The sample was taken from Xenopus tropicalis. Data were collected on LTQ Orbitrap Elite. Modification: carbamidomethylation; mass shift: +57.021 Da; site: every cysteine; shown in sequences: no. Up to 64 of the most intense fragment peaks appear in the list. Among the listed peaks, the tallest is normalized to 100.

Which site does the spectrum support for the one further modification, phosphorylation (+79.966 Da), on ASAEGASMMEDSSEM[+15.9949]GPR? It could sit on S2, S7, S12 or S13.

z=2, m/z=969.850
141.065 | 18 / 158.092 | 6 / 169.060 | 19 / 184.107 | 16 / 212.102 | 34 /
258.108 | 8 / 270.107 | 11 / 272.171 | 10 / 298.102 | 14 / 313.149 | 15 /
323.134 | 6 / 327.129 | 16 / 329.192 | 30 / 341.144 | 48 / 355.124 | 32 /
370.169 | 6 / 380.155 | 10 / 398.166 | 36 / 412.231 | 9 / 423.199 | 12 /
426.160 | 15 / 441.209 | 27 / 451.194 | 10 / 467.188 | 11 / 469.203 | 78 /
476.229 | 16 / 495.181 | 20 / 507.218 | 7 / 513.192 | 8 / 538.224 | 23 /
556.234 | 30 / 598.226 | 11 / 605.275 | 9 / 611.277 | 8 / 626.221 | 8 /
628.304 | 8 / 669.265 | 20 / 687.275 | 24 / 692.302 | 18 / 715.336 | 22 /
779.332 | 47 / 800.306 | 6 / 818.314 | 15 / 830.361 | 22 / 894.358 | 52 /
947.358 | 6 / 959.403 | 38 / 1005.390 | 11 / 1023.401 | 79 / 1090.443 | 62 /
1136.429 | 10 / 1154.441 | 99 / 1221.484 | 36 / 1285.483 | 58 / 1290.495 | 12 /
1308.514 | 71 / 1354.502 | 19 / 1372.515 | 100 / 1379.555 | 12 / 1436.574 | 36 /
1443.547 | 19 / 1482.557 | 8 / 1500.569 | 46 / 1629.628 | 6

The answer is S2, corresponding to AS[+79.9663]AEGASMMEDSSEM[+15.9949]GPR. Putting the modification on S2 matches y(12) at 1372.515, y(13) at 1443.547 and y(14) at 1500.569; putting it on S7 does not. Modification at S2 explains y(9) at 1023.401, y(10) at 1154.441 and y(12) at 1372.515; modification at S12 does not. S2 accounts for y(9) at 1023.401, y(10) at 1154.441 and y(12) at 1372.515, which S13 cannot do.

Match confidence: confident
Labelled peaks:
mz,ion
141.065,b(2)-98
158.092,y(1)-17
212.102,b(3)-98
258.108,int AEG
272.171,y(2)
329.192,y(3)
341.144,b(4)-98
398.166,b(5)-98
412.231,y(4)-64
469.203,b(6)-98
476.229,y(4)
556.234,b(7)-98
605.275,y(5)
628.304,y(6)-64
687.275,b(8)-98
692.302,y(6)
715.336,y(7)-64
779.332,y(7)
818.314,b(9)-98
830.361,y(8)-64
894.358,y(8)
947.358,b(10)-98
959.403,y(9)-64
1005.390,y(9)-18
1023.401,y(9)
1090.443,y(10)-64
1136.429,y(10)-18
1154.441,y(10)
1221.484,y(11)-64
1285.483,y(11)
1308.514,y(12)-64
1354.502,y(12)-18
1372.515,y(12)
1379.555,y(13)-64
1436.574,y(14)-64
1443.547,y(13)
1482.557,y(14)-18
1500.569,y(14)
1629.628,y(15)